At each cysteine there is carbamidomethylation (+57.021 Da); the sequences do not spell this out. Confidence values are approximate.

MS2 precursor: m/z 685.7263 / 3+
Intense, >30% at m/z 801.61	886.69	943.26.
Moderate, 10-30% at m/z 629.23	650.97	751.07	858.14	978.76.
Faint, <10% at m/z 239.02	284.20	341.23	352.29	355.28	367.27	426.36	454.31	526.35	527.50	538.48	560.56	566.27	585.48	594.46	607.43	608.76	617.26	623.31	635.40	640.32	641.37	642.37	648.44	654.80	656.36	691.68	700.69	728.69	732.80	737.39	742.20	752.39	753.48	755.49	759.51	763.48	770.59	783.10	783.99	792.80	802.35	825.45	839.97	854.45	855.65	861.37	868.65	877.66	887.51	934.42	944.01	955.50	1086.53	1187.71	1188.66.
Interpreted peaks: [(640.32, "y5"), (753.48, "y6"), (854.45, "y7"), (955.50, "y8"), (594.46, "y10 2+"), (650.97, "y11 2+"), (751.07, "y13 2+"), (801.61, "y14 2+"), (858.14, "y15 2+"), (886.69, "y16 2+"), (943.26, "y17 2+"), (629.23, "y17 3+"), (978.76, "y18 2+"), (284.20, "b3"), (341.23, "b4"), (454.31, "b5"), (656.36, "b7"), (868.65, "b9"), (877.66, "y16-H2O 2+"), (641.37, "y5 isotope")]
Possible peptides:
* VALGITTVLTMTTINTHLR (0.99)
Elemental formula: C90H159N25O27S
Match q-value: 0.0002
Neutral mass: 2054.157 Da

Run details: Species listed for the study: Mus musculus and Rattus norvegicus. Sample conditions: material: brain membrane fraction; treatment: affinity purification with anti-GBRG2; method: Orbitrap Elite, CID top10. Protease: trypsin. Fragments were measured at unit resolution, so match them within 0.5 m/z.